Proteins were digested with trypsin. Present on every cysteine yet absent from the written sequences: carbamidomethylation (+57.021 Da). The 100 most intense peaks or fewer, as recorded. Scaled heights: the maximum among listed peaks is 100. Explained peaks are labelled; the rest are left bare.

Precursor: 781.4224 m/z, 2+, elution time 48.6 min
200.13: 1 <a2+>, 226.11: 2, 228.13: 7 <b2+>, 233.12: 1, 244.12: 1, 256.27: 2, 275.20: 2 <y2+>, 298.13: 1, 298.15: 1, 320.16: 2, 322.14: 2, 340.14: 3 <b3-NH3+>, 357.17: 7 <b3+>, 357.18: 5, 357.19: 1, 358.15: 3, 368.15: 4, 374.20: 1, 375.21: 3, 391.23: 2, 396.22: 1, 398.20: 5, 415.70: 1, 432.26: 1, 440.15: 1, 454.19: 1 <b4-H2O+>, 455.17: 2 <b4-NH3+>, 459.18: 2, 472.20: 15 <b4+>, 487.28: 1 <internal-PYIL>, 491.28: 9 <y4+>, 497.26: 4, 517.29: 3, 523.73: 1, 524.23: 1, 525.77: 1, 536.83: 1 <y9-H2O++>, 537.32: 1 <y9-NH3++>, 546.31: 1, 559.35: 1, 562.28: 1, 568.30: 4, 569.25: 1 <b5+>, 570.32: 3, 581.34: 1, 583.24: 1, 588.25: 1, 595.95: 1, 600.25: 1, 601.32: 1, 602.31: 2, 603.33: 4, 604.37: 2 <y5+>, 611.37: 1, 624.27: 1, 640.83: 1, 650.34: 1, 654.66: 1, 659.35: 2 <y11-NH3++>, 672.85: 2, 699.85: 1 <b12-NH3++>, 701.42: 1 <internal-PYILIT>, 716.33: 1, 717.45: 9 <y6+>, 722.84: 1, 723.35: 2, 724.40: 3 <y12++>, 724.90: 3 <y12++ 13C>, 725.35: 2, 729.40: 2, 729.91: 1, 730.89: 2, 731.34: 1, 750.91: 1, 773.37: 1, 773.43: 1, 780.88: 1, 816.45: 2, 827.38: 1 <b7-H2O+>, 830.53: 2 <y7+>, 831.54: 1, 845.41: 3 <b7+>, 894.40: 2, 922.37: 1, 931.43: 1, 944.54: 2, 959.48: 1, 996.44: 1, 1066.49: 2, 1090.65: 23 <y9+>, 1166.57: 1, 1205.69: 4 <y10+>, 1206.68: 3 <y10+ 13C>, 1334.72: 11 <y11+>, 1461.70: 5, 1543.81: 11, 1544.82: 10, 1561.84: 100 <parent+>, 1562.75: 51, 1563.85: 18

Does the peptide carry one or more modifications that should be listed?
None.

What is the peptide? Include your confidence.
1. NLEDPYILITDKK: 0.99